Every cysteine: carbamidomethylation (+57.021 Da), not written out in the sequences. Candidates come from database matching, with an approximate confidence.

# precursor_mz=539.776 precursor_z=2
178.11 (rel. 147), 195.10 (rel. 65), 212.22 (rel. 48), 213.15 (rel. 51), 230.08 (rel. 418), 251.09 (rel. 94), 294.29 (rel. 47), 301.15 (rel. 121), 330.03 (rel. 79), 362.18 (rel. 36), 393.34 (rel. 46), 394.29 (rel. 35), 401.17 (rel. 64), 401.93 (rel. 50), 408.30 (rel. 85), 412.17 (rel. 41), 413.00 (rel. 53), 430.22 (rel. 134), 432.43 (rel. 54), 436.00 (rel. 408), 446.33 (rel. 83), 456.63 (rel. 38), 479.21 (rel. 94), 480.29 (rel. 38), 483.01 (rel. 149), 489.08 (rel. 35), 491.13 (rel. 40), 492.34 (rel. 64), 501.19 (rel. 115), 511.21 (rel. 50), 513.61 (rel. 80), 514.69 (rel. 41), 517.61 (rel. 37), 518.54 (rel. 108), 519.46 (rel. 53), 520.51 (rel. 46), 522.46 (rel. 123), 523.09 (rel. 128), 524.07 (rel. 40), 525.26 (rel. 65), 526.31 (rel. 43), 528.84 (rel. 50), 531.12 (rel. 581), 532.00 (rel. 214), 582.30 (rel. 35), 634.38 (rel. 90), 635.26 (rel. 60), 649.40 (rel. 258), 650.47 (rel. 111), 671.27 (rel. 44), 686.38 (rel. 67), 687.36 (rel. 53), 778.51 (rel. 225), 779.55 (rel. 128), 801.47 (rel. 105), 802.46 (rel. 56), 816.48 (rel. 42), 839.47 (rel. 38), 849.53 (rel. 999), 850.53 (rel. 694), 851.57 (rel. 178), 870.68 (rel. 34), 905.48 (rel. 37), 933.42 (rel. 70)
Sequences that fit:
1) TQAEIGANFK - 99%
Chemical formula: C47H75N13O16 | Calculated monoisotopic mass: 1077.5455 Da | Explained intensity: 55% | Backbone bonds with an ion: 6 of 9 | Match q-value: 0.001 | Protein's organism: Chlamydomonas reinhardtii | Order not shown by the fragments: T1-Q2, I5-G6, F9-K10
Ion assignments: 212.22 b(2)-H2O+ | 213.15 b(2)-NH3+ | 230.08 b(2)+ | 294.29 y(2)+ | 301.15 b(3)+ | 408.30 y(3)+ | 412.17 b(4)-H2O+ | 430.22 b(4)+ | 479.21 y(4)+ | 480.29 y(4)+ M+1 | 525.26 b(5)-H2O+ | 531.12 parent-H2O++ | 582.30 b(6)-H2O+ | 649.40 y(6)+ | 650.47 y(6)+ M+1 | 671.27 b(7)+ | 778.51 y(7)+ | 779.55 y(7)+ M+1 | 849.53 y(8)+ | 850.53 y(8)+ M+1

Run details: The sample is from Chlamydomonas reinhardtii. Sample details: run type: fraction series; strain: UTEX 2337 (cell wall-less); material: whole cells; extract: nuclear extract (CelLytic PN kit); method: size exclusion fractionation (BioSep-SEC-s4000), Orbitrap Fusion; fraction: 34. Protease used: trypsin. The fragment scans are low resolution (about ±0.5 m/z).